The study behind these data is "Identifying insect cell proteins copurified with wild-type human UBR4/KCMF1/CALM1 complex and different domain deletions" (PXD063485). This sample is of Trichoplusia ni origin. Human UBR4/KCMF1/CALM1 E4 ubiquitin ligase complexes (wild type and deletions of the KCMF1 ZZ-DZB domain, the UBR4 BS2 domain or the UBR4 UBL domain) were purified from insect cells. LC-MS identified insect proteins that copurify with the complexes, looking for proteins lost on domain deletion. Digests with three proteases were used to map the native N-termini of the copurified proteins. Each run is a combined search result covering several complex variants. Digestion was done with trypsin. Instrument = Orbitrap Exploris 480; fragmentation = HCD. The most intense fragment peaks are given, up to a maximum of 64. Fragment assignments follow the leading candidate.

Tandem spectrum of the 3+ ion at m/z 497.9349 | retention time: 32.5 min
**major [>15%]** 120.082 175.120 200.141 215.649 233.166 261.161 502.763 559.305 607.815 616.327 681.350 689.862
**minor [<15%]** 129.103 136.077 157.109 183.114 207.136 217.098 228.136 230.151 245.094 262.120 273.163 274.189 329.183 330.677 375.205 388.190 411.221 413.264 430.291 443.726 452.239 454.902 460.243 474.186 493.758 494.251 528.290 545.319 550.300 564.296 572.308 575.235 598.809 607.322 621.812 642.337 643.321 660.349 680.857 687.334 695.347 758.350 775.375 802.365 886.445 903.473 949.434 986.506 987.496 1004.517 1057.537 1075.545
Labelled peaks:
- y1, 175.120
- y3, 430.291
- y3(2+), 215.649
- y4, 545.319
- y4(2+), 273.163
- y5, 660.349
- y5(2+), 330.677
- y6, 775.375
- y6(2+), 388.190
- y7, 903.473
- y7(2+), 452.239
- y8, 1004.517
- y8(2+), 502.763
- y9(2+), 559.305
- y10(2+), 616.327
- y10(3+), 411.221
- y11(2+), 689.862
- y11(3+), 460.243
- b2, 261.161
- b3, 375.205
- y1-H2O, 157.109
- y3-NH3, 413.264
- y3-NH3(2+), 207.136
- y4-NH3, 528.290
- y5-H2O, 642.337
- y5-NH3, 643.321
- y6-NH3, 758.350
- y7-NH3, 886.445
- y7-NH3(2+), 443.726
- y8-H2O, 986.506
- y8-NH3, 987.496
- y8-H2O(2+), 493.758
- y8-NH3(2+), 494.251
- y9-H2O(2+), 550.300
- y10-H2O(2+), 607.322
- y10-NH3(2+), 607.815
- y11-H2O(2+), 680.857
- y11-NH3(2+), 681.350
- b5-NH3, 572.308
- a2, 233.166
- int NL-CO, 200.141
- int NL, 228.136
- int TK, 230.151
- int FN, 262.120
- int NLT, 329.183
- int KDDD, 474.186
- immonium F, 120.082
Peptide call: LFNLTKDDDVRR
Estimated probability: 0.99
Could also be: n/a
PTMs: none; Monoisotopic mass: 1490.7841 Da; Precursor mass error: -0.9 ppm; Backbone bonds with an ion: 10 of 11; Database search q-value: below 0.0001